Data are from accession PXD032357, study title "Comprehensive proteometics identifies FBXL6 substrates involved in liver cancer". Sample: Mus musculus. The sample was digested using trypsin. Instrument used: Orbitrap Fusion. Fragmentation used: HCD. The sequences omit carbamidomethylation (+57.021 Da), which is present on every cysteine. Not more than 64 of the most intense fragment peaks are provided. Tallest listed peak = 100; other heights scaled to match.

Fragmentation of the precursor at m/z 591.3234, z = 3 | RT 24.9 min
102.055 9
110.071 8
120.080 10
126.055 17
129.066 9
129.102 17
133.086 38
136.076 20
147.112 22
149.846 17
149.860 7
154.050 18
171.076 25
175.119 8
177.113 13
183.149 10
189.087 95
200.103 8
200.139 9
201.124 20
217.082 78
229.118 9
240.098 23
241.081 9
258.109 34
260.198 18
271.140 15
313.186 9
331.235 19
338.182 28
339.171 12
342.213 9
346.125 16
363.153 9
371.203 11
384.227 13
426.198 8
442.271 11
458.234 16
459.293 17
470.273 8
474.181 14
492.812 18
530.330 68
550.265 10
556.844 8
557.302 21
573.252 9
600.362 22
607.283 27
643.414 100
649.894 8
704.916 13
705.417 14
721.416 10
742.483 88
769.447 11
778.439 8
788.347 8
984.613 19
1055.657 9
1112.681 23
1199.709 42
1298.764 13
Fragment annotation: y1 at 147.11 | y2 at 260.20 | y3 at 331.24 | y4 at 459.29 | y5 at 530.33 | y6 at 643.41 | y7 at 742.48 | y8 at 984.61 | y8^2 at 492.81 | y9 at 1055.66 | y10 at 1112.68 | y10^2 at 556.84 | y11 at 1199.71 | y11^2 at 600.36 | y12 at 1298.76 | y12^2 at 649.89 | y14^2 at 778.44 | b2 at 217.08 | b3 at 346.13 | b4 at 474.18 | b5 at 573.25 | b8 at 788.35 | y1-18 at 129.10 | y4-17 at 442.27 | y13-18^2 at 704.92 | y13-17^2 at 705.42 | y14-18^2 at 769.45 | a2 at 189.09 | int. GA at 129.07 | int. AQ at 200.10 | int. EQ-18 at 240.10 | int. EQ at 258.11 | int. AQA at 271.14 | int. IAQ at 313.19 | int. K[+114.0429]V at 342.21 | int. GAK[+114.0429] at 371.20 | int. IAQA at 384.23 | int. SGAK[+114.0429] at 458.23 | int. GAK[+114.0429]V at 470.27 | imm E at 102.06
Putative IDs:
1. SEEQVSGAK[+114.0429]VIAQALK 0.99
Mods: a diglycine remnant of ubiquitin on K9; Formula: C75H130N22O27; Theoretical neutral mass: 1770.9476 Da; Mass error: +0.4 ppm; Backbone bonds with an ion: 14 of 15; Measured neutral mass: 1770.948 Da; Stretches of unproven order: S1-E2